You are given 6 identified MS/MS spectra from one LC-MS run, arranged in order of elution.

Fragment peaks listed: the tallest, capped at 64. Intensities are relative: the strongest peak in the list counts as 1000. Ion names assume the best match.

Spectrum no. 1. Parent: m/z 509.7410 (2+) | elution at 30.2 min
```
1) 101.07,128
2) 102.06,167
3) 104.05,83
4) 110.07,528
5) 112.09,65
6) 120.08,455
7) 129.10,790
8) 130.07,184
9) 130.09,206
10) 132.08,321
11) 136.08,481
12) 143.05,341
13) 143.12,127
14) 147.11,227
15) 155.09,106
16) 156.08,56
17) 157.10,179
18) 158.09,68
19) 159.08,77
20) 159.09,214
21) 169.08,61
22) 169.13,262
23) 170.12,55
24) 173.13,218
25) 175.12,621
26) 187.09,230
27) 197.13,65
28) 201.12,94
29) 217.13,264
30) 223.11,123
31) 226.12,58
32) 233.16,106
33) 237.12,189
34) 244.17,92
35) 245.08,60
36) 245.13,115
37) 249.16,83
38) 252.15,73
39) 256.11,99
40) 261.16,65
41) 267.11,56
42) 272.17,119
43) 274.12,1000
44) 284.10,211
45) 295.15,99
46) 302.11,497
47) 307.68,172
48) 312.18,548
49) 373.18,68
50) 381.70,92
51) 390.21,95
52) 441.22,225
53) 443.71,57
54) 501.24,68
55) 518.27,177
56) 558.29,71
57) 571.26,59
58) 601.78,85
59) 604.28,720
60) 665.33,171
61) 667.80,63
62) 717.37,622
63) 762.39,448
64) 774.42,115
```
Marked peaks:
175.12,y1
312.18,y2
441.22,y3
604.28,y4
717.37,y5
302.11,b2
158.09,y1-NH3
295.15,y2-NH3
443.71,y6-NH3^2
284.10,b2-H2O
274.12,a2
267.11,int(EH)
102.06,immonium E
110.07,immonium H
112.09,immonium R-NH3
136.08,immonium Y
159.09,immonium W
Candidate: DWLYEHR, probability 99%

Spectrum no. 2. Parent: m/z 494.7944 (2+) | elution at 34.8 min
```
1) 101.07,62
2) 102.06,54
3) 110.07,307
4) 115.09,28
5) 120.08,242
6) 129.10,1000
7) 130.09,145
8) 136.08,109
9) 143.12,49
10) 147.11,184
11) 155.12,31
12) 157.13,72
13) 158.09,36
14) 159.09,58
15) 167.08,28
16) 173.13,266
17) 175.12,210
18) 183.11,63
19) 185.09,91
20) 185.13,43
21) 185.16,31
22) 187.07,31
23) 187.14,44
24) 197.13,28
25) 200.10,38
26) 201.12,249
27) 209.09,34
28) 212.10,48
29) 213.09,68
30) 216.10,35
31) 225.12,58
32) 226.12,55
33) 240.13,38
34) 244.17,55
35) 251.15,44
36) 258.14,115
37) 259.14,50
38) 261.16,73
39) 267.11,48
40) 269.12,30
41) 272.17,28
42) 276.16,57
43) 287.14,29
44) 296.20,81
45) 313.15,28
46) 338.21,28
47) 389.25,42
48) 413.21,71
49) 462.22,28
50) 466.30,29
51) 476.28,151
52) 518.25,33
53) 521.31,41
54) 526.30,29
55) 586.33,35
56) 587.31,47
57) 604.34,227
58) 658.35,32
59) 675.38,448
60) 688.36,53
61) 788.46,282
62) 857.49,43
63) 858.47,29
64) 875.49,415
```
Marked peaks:
147.11,y1
244.17,y2
675.38,y6
788.46,y7
201.12,b2
129.10,y1-H2O
130.09,y1-NH3
658.35,y6-NH3
183.11,b2-H2O
296.20,b3-H2O
173.13,a2
101.07,immonium Q
120.08,immonium F
Candidate: TVLFGVQPK, probability 98%

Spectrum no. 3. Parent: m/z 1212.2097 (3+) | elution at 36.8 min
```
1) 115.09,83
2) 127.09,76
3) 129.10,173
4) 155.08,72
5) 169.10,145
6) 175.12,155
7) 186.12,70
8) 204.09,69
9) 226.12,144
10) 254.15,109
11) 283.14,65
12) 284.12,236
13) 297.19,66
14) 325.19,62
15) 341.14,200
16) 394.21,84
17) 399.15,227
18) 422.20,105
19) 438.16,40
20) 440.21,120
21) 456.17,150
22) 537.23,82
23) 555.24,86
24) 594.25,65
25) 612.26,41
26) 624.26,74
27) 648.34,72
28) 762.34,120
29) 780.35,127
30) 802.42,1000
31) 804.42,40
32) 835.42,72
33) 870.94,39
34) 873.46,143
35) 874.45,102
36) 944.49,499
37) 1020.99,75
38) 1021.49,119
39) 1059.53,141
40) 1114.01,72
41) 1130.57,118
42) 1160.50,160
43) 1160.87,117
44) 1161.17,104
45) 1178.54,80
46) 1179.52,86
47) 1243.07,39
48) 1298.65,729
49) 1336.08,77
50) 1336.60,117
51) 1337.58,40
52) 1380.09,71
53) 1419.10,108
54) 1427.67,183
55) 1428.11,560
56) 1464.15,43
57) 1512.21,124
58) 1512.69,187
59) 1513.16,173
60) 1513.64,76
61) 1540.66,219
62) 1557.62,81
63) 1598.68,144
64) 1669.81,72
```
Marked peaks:
175.12,y1
648.34,y6
802.42,y8
873.46,y9
944.49,y10
1059.53,y11
1130.57,y12
1298.65,y14
1427.67,y15
1669.81,y18
835.42,y18^2
870.94,y19^2
1020.99,y23^2
1114.01,y25^2
1178.54,y26^2
1243.07,y27^2
1336.08,y29^2
1428.11,y31^2
1512.21,y33^2
1540.66,y34^2
254.15,b3
325.19,b4
440.21,b5
555.24,b6
612.26,b7
780.35,b9
422.20,b5-H2O
537.23,b6-H2O
594.25,b7-H2O
762.34,b9-H2O
1160.50,b26-NH3^2
1337.58,b30-NH3^2
129.10,a2
297.19,a4
127.09,int(GP-CO)
155.08,int(GP)
169.10,int(PA)
186.12,int(GK)
226.12,int(GPA)
284.12,int(PAD)
341.14,int(GPAD)
399.15,int(PADD)
456.17,int(PADDG)
1021.49,y23^2+i
Candidate: VGPADDGPAPSGEEEGEGGGEAGGKEPAADAAPGPSAAFR, probability 99%

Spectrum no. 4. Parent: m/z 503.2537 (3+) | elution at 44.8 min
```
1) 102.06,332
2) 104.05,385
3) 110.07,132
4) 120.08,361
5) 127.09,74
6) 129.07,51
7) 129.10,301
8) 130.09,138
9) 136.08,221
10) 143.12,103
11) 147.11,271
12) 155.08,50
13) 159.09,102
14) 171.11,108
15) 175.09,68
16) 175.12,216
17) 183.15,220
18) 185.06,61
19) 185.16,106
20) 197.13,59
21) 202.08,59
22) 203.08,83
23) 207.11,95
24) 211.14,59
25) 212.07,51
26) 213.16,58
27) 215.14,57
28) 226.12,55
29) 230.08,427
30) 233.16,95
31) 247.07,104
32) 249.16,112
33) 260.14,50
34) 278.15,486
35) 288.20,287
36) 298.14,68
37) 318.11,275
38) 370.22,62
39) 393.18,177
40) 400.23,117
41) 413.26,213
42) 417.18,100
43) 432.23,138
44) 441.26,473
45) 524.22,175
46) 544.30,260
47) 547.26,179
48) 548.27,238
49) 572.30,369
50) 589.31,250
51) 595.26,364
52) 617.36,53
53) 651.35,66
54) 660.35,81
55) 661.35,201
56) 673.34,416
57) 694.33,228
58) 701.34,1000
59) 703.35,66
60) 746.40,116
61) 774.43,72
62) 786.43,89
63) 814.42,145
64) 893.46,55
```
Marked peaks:
147.11,y1
278.15,y2
393.18,y3
524.22,y4
595.26,y5
694.33,y6
370.22,b4
441.26,b5
572.30,b6
701.34,b7
814.42,b8
129.10,y1-H2O
130.09,y1-NH3
260.14,y2-H2O
413.26,a5
544.30,a6
673.34,a7
786.43,a8
318.11,int(AMD)
417.18,int(VAMD)
102.06,immonium E
104.05,immonium M
Candidate: RGVGAMEIVAMDMK, probability 99%

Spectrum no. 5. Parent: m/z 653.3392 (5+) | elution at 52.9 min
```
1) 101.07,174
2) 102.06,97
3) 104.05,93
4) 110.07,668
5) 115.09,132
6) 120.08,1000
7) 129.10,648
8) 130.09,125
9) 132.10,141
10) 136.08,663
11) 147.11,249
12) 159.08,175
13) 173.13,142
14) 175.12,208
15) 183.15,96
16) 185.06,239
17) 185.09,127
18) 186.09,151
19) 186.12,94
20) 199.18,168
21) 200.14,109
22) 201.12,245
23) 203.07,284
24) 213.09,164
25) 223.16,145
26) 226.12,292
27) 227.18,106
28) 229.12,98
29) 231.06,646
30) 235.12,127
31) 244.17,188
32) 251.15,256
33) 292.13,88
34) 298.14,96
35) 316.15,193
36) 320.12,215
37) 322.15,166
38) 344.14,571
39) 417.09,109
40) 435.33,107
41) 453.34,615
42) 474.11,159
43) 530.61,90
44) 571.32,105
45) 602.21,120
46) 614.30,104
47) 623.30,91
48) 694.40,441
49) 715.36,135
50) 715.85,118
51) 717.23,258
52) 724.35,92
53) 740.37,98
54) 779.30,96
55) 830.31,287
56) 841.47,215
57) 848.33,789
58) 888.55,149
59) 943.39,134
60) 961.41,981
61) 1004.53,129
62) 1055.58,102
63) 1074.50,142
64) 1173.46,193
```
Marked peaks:
175.12,y1
694.40,y6
841.47,y7
1004.53,y8
530.61,y14^3
185.09,b2
322.15,b3
724.35,b14^2
101.07,immonium Q
110.07,immonium H
120.08,immonium F
136.08,immonium Y
Candidate: SPHPSSALHFPTTSILPQTASTYFPHTAIR, probability 90%

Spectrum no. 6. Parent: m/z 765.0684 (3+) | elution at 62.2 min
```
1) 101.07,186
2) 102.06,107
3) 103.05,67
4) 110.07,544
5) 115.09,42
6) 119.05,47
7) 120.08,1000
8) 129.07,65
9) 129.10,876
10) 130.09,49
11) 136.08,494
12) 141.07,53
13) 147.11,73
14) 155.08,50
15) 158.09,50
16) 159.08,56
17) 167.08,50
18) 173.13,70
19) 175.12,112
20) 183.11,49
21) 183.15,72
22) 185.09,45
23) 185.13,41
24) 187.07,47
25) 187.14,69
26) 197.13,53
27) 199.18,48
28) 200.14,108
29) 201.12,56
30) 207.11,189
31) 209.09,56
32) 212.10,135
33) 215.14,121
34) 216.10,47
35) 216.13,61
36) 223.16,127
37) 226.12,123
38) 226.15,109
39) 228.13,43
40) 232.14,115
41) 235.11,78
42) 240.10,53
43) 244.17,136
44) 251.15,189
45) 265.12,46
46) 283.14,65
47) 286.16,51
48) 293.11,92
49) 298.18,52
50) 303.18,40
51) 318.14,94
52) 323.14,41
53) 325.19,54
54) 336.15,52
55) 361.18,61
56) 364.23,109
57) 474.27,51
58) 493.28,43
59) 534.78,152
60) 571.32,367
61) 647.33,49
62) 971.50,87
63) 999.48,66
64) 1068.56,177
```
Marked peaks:
175.12,y1
647.33,y5
971.50,y8
1068.56,y9
534.78,y9^2
235.11,b2
336.15,b3
158.09,y1-NH3
318.14,b3-H2O
207.11,a2
325.19,int(PQV)
493.28,int(PPQVA)
101.07,immonium Q
110.07,immonium H
120.08,immonium F
136.08,immonium Y
Candidate: SFTLTITVFTNPPQVATYHR, probability 90%

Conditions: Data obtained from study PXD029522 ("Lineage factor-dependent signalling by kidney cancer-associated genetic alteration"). Taxonomy: Homo sapiens. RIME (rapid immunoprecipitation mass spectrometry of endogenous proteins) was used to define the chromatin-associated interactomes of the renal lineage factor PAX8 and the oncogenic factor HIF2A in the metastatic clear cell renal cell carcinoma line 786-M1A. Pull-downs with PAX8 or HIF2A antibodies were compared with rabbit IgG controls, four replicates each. Sample conditions: material: cells; health: clear cell renal cell carcinoma; treatment: anti-PAX8 pull-down. Digestion was done with trypsin. MS2 spectra: HCD, acquired on Q Exactive.